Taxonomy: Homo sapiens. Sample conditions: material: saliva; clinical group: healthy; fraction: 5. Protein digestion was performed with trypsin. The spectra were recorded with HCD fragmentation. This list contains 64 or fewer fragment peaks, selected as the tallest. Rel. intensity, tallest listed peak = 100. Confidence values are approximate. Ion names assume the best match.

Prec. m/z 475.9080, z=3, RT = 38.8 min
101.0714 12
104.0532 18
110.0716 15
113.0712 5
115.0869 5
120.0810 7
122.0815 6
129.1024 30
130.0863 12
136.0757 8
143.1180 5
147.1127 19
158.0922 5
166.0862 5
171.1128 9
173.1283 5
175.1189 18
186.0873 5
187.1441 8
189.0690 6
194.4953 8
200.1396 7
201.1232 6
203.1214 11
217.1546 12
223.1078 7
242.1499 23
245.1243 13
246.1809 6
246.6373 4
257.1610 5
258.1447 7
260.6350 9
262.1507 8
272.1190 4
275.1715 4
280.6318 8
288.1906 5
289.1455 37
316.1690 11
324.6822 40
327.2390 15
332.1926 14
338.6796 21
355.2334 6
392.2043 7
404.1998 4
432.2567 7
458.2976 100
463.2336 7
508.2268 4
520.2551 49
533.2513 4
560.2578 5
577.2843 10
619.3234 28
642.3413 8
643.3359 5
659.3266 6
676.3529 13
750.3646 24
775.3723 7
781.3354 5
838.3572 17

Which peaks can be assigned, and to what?
147.1127 is y1 +K; 275.1715 is y2 +Q; 332.1926 is y3 +G; 463.2336 is y4 +M; 619.3234 is y6 +VG; 750.3646 is y7 +M; 260.6350 is b4++; 577.2843 is b5 +G; 289.1455 is b5++; 676.3529 is b6 +V; 338.6796 is b6++; 404.1998 is b7++ +M; 129.1024 is y1-H2O; 130.0863 is y1-NH3; 257.1610 is y2-H2O; 258.1447 is y2-NH3; 560.2578 is b5-NH3; 280.6318 is b5-NH3++; 659.3266 is b6-NH3; 101.0714 is immonium Q; 104.0532 is immonium M; 110.0716 is immonium H

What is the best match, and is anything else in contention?
PRHQ[Deamidated]GVMVGMGQK (99%)

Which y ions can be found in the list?
y1, y2, y3, y4, y6 and y7.

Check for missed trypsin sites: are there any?
After R2; 1 in total.

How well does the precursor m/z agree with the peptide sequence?
m/z (calc) = 475.9078; error = +0.3 ppm.

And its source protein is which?
Actin, cytoplasmic 2 (ACTG1, P63261), residues 38 to 50 (shared; other genes: 6).